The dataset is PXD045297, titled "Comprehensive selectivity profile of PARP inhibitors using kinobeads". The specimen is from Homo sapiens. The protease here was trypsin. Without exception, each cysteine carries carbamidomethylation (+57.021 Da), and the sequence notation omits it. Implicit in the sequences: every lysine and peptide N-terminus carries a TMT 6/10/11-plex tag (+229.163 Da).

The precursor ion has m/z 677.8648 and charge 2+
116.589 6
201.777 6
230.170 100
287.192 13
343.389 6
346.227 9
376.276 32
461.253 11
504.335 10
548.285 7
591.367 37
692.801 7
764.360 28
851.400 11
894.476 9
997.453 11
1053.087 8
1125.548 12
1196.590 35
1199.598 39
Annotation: 376.28 y1, 504.34 y2, 591.37 y3, 894.48 y6, 287.19 b1, 461.25 b3, 548.29 b4, 764.36 b6, 851.40 b7, 346.23 a2, 230.17 intact tag
Top candidate: GSSSSESQK (firm)
Elemental formula: C49[13C]8H97N13[15N]2O22
Calculated monoisotopic mass: 1353.7142 Da
Precursor mass error: +0.6 ppm
Matched intensity: 67%
Bond coverage: 6 of 8
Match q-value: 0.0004
Order taken from the database: S5-E6